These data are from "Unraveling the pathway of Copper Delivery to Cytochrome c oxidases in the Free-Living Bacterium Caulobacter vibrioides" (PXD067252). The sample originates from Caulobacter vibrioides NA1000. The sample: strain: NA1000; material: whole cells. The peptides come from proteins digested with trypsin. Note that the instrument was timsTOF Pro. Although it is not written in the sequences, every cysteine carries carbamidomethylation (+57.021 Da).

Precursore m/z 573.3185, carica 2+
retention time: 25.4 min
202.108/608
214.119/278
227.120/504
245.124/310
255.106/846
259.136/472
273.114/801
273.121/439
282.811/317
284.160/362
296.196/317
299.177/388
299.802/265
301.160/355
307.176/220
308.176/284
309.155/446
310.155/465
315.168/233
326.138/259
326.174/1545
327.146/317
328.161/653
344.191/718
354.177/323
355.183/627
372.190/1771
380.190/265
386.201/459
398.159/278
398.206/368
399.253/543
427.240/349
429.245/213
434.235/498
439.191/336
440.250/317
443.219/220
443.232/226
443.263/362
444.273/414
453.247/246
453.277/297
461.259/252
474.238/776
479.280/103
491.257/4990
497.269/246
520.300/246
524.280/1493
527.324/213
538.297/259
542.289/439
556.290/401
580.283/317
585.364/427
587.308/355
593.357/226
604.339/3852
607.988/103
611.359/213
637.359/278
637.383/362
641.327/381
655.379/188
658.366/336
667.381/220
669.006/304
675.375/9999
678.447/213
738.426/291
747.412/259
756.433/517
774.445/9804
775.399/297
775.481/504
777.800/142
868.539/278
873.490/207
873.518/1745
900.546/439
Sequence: GGGTVVAIGASTR - 0.99
Modified residues: none
Formula: C47H84N16O17
Precursor mass error: +2.1 ppm
Share of listed intensity explained: 66%
Protein match: M14 peptidase-family protein (CCNA_01036, A0A0H3C6B8)
Neutral mass: 1144.622 Da
Residues whose order the peaks leave open: G1-T4, A10-R13
Explained peaks:
245.124	a4+
255.106	b4-H2O+
259.136	y2-NH3+
273.121	b4+
315.168	GGTV internal
344.191	a5+
354.177	b5-H2O+
372.190	b5+
434.235	y4+
453.247	b6-H2O+
474.238	y5-NH3+
479.280	y10-NH3++
491.257	y5+
524.280	b7-H2O+
542.289	b7+
587.308	y6-NH3+
604.339	y6+
637.359	b8-H2O+
655.379	b8+
675.375	y7+
756.433	y8-H2O+
774.445	y8+
873.518	y9+